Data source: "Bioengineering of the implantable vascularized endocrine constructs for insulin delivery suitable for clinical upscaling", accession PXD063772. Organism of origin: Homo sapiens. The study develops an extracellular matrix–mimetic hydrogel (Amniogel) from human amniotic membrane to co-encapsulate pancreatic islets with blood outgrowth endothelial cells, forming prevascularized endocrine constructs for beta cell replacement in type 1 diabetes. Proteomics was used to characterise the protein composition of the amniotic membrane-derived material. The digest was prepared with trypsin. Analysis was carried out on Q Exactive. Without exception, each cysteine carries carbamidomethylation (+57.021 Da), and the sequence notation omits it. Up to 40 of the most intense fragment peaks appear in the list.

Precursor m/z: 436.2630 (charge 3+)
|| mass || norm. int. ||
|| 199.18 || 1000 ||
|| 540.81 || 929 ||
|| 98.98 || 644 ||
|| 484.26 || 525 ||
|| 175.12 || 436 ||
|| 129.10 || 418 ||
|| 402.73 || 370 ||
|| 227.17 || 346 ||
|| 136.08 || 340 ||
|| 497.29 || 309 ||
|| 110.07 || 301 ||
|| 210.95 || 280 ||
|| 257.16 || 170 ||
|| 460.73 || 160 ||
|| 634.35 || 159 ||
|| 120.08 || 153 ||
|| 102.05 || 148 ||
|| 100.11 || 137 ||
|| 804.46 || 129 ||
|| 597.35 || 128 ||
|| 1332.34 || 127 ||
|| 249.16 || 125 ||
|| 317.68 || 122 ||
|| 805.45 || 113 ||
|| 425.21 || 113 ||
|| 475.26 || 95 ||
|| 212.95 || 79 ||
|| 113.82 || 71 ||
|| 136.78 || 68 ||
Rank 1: LLLYGLHHGKR (0.99)
PTMs: none; Precursor error: +0.1 ppm; Share of listed intensity explained: 64%; Source protein: Tenascin-X (TNXB, P22105); Protein positions: 1842-1852; Order taken from the database: G5-L6, H8-K10
Identified fragments:
a2	199.18
y9(2+)	540.81
y8(2+)	484.26
y1	175.12
y7(2+)	402.73
b2	227.17
Imm-Y	136.08
y4	497.29
Imm-H	110.07
y5	634.35
y7	804.46
y10(2+)	597.35
y5(2+)	317.68